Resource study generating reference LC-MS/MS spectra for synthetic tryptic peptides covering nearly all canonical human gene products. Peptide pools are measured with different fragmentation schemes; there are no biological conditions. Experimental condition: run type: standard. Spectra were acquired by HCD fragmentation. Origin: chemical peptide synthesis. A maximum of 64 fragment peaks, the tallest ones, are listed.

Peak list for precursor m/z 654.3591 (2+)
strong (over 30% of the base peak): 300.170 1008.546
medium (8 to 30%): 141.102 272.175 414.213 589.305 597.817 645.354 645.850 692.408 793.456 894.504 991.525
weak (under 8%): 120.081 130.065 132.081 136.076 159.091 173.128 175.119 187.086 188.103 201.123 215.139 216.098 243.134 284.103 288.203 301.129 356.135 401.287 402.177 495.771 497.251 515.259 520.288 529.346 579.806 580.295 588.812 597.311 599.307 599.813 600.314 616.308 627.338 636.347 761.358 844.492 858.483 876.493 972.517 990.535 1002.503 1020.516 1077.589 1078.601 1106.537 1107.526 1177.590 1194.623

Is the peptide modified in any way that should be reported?
No, none.

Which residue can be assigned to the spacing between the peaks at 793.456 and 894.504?
The gap is 101.048, which matches threonine (T), residue mass 101.048.

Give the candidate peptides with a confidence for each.
  IWNTTYQLLR (99%)

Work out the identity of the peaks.
- immonium Y, 136.076
- immonium W, 159.091
- y_1, 175.119
- int(NT-CO), 188.103
- int(NT), 216.098
- a_2, 272.175
- y_2, 288.203
- b_2, 300.170
- int(WN), 301.129
- y_3, 401.287
- int(WNT), 402.177
- b_3, 414.213
- y_8-H2O^2+, 495.771
- b_4-H2O, 497.251
- b_4, 515.259
- y_4, 529.346
- y_9-H2O^2+, 588.812
- y_9-NH3^2+, 589.305
- y_9^2+, 597.817
- b_5, 616.308
- precursor-H2O^2+, 645.354
- precursor-NH3^2+, 645.850
- y_5, 692.408
- b_6-H2O, 761.358
- y_6, 793.456
- y_7-H2O, 876.493
- y_7, 894.504
- y_8-H2O, 990.535
- y_8-NH3, 991.525
- b_8-H2O, 1002.503
- y_8, 1008.546
- b_8, 1020.516
- y_9-NH3, 1177.590
- y_9, 1194.623